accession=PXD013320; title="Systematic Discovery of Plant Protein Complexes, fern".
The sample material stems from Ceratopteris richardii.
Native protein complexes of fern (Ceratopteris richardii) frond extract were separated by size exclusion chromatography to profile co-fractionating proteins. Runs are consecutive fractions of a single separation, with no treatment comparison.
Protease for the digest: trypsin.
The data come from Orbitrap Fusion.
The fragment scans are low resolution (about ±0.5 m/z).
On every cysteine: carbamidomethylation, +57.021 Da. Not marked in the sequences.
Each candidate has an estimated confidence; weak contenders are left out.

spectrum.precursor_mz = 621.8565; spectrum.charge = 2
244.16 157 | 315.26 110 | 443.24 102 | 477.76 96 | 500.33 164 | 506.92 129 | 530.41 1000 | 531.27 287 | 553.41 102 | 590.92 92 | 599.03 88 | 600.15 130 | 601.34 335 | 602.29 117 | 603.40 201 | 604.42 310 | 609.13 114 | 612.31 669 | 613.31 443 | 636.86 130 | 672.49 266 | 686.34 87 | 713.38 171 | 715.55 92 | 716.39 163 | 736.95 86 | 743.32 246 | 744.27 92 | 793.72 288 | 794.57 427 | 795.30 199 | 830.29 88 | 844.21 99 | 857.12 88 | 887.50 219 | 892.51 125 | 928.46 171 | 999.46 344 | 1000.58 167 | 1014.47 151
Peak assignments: 244.16: y2, 315.26: y3, 443.24: y4, 530.41: y5, 601.34: y6, 672.49: y7, 743.32: y8, 500.33: b5, 713.38: b8, 928.46: b10, 999.46: b11, 553.41: b6-H2O, 531.27: y5 13C, 602.29: y6 13C, 744.27: y8 13C, 1000.58: b11 13C
Rank 1: SSVLIAAASQAPK
ID confidence: confident
Formula: C54H95N15O18; Calculated mass: 1241.6980 Da; Precursor error: +0.4 ppm; Share of listed intensity explained: 46%; Protein match: AB hydrolase-1 domain-containing protein (KP509_20G031500, A0A8T2SE84); Protein's organism: Ceratopteris richardii; Measured neutral mass: 1241.698 Da; Order not shown by the fragments: S1-I5, P12-K13